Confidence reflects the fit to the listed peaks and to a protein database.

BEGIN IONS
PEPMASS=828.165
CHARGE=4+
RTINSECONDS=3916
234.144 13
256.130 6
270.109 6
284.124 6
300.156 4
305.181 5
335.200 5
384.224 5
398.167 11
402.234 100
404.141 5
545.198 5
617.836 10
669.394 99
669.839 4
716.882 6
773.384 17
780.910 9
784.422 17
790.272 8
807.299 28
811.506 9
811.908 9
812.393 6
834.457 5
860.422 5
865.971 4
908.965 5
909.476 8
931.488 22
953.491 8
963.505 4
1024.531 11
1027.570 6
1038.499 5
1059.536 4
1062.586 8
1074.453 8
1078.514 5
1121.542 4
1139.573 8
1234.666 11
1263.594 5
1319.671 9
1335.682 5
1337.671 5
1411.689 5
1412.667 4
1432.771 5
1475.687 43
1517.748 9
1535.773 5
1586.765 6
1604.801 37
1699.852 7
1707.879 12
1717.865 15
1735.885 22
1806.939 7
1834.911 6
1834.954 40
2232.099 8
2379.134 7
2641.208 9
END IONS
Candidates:
* (+42.01)-ASSNDKKPPATPTPTSIVPDANM(+15.99)FDPGLPASK: 99%
PTMs: acetylation on the N-terminus and oxidation on M23; Share of listed intensity explained: 75%; Bonds covered: 16 of 31; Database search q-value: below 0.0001; From protein: HIT domain-containing protein (SMACR_01091, A0A8S8ZLZ9); Position in protein: 2-33; Species: Sordaria macrospora; Precursor neutral mass: 3308.631 Da; Residues the ladder does not order: A1-K7, P8-T11, P12-T13, P14-T15, P19-D20, P26-L28, S31-K32
Explained peaks:
mz,ion
234.144,y2
256.130,internal PAS
270.109,b3-H2O
284.124,internal PDA
300.156,internal TPT
305.181,y3
335.200,y7++
384.224,y4-H2O
398.167,internal PDAN
402.234,y4
404.141,internal SSND
669.394,y7
773.384,b7
784.422,y8
811.908,b16++
908.965,b18-H2O++
909.476,b18-NH3++
931.488,y9
1059.536,b21++
1078.514,y10
1121.542,b11-H2O
1139.573,b11
1263.594,y12
1319.671,b13-H2O
1337.671,b13
1411.689,y14-CH4SO
1475.687,y14
1517.748,b15-H2O
1535.773,b15
1604.801,b16-H2O
1707.879,a17
1717.865,b17-H2O
1735.885,b17
1834.954,b18
2232.099,b22
2379.134,b23
2641.208,b25

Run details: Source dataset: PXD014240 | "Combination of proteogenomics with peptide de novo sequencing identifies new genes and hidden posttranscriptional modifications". Biological source: Sordaria macrospora. Sample conditions: strain: R19027 (wild type); genotype: wild type; genome: PRJNA391581; material: mycelium; time: 7 days; medium: BMM liquid medium; method: trypsin digestion, pH 8. Digestion of the proteins employed trypsin.